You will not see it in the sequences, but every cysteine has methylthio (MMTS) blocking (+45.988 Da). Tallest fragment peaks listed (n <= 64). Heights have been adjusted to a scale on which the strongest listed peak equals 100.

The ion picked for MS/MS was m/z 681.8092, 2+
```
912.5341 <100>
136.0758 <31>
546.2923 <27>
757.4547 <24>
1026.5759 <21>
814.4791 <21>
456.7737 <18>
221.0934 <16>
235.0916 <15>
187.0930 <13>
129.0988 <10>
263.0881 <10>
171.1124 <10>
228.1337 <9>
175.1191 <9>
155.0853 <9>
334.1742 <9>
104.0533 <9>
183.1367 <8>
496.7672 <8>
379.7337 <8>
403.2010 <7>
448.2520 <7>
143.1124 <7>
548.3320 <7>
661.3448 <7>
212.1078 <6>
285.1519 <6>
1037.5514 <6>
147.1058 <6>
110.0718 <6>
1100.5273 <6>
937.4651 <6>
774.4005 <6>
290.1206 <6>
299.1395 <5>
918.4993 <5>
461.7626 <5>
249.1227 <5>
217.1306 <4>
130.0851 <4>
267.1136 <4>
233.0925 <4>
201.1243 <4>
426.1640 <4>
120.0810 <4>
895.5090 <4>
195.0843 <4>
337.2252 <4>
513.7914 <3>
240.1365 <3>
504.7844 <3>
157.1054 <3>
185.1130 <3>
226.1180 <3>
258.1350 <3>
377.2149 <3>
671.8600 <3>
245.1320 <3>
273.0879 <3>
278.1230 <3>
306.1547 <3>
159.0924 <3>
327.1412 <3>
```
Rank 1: MMYYLDPSSQK (high)
Elemental formula: C60H91N13O19S2 | Bond coverage: 4 of 10 | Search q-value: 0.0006 | Protein match: N-alpha-acetyltransferase 15, NatA auxiliary subunit (NAA15, F1NVR6) | Position in protein: 770-780 | Order not fixed by the main ion series: L5-D6, P7-K11
Fragment annotation: 546.2923 is y5+, 774.4005 is y7+, 937.4651 is y8+, 1100.5273 is y9+, 263.0881 is b2+, 130.0851 is y1-NH3+, 235.0916 is a2+, 104.0533 is M immonium, 136.0758 is Y immonium

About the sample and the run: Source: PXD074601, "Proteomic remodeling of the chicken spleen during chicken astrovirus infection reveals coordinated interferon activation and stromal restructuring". Species of origin: Gallus gallus. Experimental condition: strain: specific-pathogen-free White Leghorn; material: spleen; time: 4 days post-infection. Digest: trypsin. MS instrument: Q Exactive.